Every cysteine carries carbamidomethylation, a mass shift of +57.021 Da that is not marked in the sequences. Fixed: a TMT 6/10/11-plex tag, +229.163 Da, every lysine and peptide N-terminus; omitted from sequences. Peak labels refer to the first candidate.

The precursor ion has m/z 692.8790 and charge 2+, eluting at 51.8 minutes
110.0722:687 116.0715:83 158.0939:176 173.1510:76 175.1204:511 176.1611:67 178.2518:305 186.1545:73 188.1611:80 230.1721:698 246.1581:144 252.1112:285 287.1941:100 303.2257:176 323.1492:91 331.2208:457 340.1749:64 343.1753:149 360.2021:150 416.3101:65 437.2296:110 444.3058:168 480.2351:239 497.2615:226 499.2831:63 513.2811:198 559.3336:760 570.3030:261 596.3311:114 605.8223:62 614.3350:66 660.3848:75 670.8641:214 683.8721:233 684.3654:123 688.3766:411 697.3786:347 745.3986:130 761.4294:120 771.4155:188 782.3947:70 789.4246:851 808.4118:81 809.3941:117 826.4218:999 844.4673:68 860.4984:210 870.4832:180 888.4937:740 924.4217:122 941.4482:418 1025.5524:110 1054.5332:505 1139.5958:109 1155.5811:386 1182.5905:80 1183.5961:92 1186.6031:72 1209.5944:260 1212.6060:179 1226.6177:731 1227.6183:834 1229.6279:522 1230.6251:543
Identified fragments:
826.4218: y7
789.4246: b5
559.3336: b3
888.4937: b6
230.1721: cleaved tag
110.0722: H immonium
175.1204: y1
1054.5332: y9
331.2208: b1
941.4482: y8
688.3766: b4
697.3786: y6
252.1112: int HN
570.3030: b8^2
480.2351: y4-NH3
683.8721: prec-H2O^2
497.2615: y4
860.4984: a6
513.2811: b7^2
771.4155: b5-H2O
870.4832: b6-H2O
303.2257: a1
158.0939: y1-NH3
444.3058: b2
360.2021: y3
343.1753: y3-NH3
246.1581: y2
684.3654: prec-NH3^2
924.4217: y8-NH3
761.4294: a5
809.3941: y7-NH3
596.3311: y5
1025.5524: b7
1139.5958: b8
323.1492: int HNA
808.4118: y7-H2O
660.3848: a4
416.3101: a2
605.8223: b9^2
Ranking:
1. TIDETVHNAR (0.99)
PTMs: only the fixed ones | Error: +9.0 ppm | Bond coverage: 9 of 9 | Protein: Cupin 2 conserved barrel domain protein (Dhaf_0788, B8FWW6) | Protein positions: 5-14 | Measured neutral mass: 1383.743 Da

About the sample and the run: The sample derives from Desulfitobacterium hafniense DCB-2. The sample: strain: DCB-2; material: cells; extract: OFF-Gel peptide fraction; fraction: 04. The peptides result from digestion with trypsin. The peptide ions were fragmented by HCD; the mass spectrometer was Orbitrap Fusion Lumos.